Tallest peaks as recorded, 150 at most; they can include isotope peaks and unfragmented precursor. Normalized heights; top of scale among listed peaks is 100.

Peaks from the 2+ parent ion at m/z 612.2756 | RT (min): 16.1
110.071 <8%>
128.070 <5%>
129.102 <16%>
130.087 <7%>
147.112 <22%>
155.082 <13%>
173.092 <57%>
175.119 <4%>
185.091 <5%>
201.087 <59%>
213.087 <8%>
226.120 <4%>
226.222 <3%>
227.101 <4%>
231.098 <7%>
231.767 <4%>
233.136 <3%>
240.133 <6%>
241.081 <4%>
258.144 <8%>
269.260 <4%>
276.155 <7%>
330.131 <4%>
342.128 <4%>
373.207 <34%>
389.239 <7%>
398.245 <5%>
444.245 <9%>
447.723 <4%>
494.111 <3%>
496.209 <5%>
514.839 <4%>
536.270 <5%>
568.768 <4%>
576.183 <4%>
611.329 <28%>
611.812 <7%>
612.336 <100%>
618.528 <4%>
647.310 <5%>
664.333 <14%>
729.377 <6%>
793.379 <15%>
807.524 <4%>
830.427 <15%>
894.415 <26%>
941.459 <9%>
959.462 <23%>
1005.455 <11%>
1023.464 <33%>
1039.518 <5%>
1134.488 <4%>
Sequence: AEETEQM(ox)IEK (near certain)
Modifications: oxidation on M7
Calculated mass: 1222.5387 Da
Precursor mass error: -1.7 ppm
Share of listed intensity explained: 55%
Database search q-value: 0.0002
Observed mass: 1222.537 Da
Peak assignments: y(1)-H2O (129.102), y(1)-NH3 (130.087), y(1) (147.112), a(2) (173.092), b(2) (201.087), internal ET-H2O (213.087), internal ET (231.098), y(2)-H2O (258.144), y(2) (276.155), b(3) (330.131), y(3) (389.239), y(7)^2 (447.723), y(4) (536.270), y(5)-NH3 (647.310), y(5) (664.333), y(6)-CH4SO (729.377), y(6) (793.379), y(7)-CH4SO (830.427), y(7) (894.415), y(8)-CH4SO (959.462), y(8)-H2O (1005.455), y(8) (1023.464), y(9)-H2O (1134.488)

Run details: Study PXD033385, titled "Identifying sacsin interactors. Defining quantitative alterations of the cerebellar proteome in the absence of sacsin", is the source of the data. Species in the dataset: Homo sapiens and Mus musculus. Experimental condition: strain: C57BL/6; material: cerebellum; genotype: wild type; extract: whole tissue lysate (8 M urea); method: Orbitrap Exploris 480. The proteins were cleaved with trypsin. Acquired with HCD fragmentation.